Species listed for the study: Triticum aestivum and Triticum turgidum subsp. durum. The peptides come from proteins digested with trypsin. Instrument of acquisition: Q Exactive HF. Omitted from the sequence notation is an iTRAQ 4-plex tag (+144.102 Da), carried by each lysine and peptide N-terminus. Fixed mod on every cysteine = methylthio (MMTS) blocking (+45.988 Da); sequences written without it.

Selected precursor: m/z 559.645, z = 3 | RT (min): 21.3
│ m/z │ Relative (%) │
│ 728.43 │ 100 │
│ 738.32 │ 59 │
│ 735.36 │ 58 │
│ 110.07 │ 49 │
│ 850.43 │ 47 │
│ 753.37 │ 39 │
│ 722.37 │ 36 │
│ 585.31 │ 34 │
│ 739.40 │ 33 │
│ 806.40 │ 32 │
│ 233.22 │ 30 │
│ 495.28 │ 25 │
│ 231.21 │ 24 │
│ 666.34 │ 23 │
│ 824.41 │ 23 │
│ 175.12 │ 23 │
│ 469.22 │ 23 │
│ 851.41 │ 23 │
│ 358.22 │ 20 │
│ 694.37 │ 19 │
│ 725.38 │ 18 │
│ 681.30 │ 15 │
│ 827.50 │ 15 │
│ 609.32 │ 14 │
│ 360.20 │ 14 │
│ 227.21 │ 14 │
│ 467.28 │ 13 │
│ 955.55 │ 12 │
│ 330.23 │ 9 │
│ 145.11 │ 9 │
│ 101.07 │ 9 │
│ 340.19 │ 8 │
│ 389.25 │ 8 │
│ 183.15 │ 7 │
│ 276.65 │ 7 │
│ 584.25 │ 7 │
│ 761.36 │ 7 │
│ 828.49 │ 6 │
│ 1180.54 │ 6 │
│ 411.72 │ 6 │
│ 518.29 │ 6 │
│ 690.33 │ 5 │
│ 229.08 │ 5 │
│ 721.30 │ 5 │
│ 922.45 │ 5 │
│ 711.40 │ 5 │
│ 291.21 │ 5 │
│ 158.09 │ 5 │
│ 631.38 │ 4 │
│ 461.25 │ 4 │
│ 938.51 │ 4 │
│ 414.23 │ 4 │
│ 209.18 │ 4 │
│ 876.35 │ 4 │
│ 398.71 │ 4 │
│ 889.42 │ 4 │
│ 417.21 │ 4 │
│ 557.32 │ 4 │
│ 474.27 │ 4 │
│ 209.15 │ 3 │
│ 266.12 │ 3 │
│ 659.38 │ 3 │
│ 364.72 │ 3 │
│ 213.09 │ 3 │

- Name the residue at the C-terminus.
  R, that is, arginine.

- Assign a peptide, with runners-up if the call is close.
  SQPQHQVPIEITR
Conf.: 99%

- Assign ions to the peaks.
  101.07 → Imm-Q
110.07 → Imm-H
145.11 → whole tag
158.09 → y1-NH3
175.12 → y1
340.19 → PIE internal
360.20 → b2
364.72 → y6++
389.25 → y3
417.21 → b6-NH3++
518.29 → y4
557.32 → a4
585.31 → b4
631.38 → y5
659.38 → y11++
694.37 → a5
711.40 → y6-NH3
722.37 → b5
728.43 → y6
827.50 → y7
850.43 → b6
938.51 → y8-NH3
955.55 → y8

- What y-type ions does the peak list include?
  y1, y3, y4, y5, y6, y7, y8 and y11.

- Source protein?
  Avenin-like a4 (D2KFH1, Triticum aestivum), residues 116 to 128 (not unique: other genes encoding it, 1).

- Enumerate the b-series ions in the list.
  b2, b4, b5 and b6.

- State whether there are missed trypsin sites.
  The peptide contains none.